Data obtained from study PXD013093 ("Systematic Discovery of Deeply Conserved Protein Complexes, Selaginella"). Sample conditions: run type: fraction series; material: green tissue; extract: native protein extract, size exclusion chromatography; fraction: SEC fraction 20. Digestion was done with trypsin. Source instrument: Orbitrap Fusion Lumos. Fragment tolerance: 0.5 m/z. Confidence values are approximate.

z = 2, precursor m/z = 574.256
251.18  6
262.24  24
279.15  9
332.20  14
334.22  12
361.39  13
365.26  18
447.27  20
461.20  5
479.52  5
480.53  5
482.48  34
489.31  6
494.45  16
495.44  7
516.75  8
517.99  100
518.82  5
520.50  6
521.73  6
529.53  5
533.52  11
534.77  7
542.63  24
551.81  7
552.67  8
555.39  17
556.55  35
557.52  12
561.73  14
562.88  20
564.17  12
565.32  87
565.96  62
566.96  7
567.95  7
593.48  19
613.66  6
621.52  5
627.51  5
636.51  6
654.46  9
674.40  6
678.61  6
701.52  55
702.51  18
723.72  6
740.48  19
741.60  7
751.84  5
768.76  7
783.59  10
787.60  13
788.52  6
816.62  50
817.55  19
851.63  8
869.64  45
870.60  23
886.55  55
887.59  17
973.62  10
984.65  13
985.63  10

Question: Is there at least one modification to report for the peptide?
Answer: Yes. Modification(s): acetylation on the N-terminus and oxidation on M3.

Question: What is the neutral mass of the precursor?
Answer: The calculation (m/z − 1.00728) × 2 returns 1146.497 Da.

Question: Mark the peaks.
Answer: 262.24 y2, 332.20 b3, 361.39 y3, 447.27 b4, 482.48 y8^2, 489.31 y4, 517.99 y9^2, 565.32 prec-18^2, 701.52 y6, 702.51 y6 isotope, 816.62 y7, 817.55 y7 isotope, 886.55 b8, 887.59 b8 isotope, 973.62 b9

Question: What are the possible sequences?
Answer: [Acetyl]-AAM[Oxidation]DPDQVSR
Estimated confidence: 0.99

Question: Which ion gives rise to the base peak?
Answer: Peak m/z 517.99 -> y9^2: the last 9 residues (AMDPDQVSR), charge 2+.

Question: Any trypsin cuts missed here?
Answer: No.

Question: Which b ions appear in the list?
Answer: b3, b4, b8 and b9.